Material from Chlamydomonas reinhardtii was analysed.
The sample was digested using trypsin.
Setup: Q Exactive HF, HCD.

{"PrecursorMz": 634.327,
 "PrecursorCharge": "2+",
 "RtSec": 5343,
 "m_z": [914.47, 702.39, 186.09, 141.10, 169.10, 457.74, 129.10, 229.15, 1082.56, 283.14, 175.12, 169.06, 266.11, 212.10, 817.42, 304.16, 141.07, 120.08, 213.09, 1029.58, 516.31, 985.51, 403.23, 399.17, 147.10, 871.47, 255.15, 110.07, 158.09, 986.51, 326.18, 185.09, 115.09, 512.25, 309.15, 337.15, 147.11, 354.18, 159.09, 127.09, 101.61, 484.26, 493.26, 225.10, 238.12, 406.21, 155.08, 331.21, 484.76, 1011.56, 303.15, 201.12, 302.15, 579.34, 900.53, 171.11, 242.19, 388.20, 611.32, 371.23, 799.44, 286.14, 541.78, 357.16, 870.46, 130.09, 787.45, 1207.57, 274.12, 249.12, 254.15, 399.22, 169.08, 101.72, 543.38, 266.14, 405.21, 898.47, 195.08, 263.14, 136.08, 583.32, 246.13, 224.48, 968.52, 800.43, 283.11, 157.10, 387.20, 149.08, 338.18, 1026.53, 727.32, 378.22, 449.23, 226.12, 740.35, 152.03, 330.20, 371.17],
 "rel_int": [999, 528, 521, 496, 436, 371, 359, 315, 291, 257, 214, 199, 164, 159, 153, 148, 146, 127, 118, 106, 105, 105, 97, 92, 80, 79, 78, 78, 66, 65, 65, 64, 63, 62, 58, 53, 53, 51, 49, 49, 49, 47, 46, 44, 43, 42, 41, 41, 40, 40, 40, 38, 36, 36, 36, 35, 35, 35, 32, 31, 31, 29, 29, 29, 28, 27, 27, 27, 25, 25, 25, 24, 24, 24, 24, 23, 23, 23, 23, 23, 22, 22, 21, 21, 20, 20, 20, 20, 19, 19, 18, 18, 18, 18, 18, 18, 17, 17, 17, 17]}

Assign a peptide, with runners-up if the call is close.
ANPAPDWLVER (confidence 0.99)

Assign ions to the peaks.
141.10 int. PA-CO, 158.09 a2, 159.09 immonium W, 169.06 b2-NH3, 169.10 int. PA, 175.12 y1, 185.09 int. PD-CO, 186.09 b2, 212.10 int. NP, 213.09 int. PD, 255.15 a3, 266.11 b3-NH3, 283.14 b3, 304.16 y2, 326.18 a4, 337.15 b4-NH3, 354.18 b4, 399.17 int. PDW, 403.23 y3, 457.74 y7(2+), 484.26 y8-H2O(2+), 493.26 y8(2+), 512.25 int. PDWL, 516.31 y4, 541.78 y9(2+), 611.32 int. PDWLV, 702.39 y5, 817.42 y6, 914.47 y7, 985.51 y8, 1082.56 y9